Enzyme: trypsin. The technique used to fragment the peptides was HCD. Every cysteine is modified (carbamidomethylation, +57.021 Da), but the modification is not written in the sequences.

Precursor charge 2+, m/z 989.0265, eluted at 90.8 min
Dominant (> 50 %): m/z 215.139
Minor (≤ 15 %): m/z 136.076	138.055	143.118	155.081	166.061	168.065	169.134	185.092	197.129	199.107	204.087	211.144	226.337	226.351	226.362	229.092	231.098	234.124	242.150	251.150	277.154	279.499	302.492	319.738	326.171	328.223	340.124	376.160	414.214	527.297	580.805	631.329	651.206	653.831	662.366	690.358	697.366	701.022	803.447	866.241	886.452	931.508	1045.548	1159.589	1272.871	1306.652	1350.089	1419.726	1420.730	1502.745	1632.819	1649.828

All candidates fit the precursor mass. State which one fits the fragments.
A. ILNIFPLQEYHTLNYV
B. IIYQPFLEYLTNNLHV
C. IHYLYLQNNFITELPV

(C)
How many b and y ions match? 0 for A, 1 for B and 14 for C.

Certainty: 0.99
Fragment matches: 215.139 (y2) | 414.214 (b3) | 690.358 (b5) | 1306.652 (b10) | 136.076 (Y immonium) | 251.150 (b2) | 803.447 (b6) | 931.508 (b7) | 231.098 (internal TE) | 328.223 (y3) | 1159.589 (b9) | 527.297 (b4) | 1420.730 (b11 M+1) | 242.150 (internal LQ) | 197.129 (y2-H2O) | 376.160 (internal NNF) | 1419.726 (b11) | 1045.548 (b8) | 1649.828 (b13) | 229.092 (internal NN) | 653.831 (b10++) | 211.144 (internal LP) | 662.366 (a5) | 1632.819 (b13-NH3) | 277.154 (internal YL)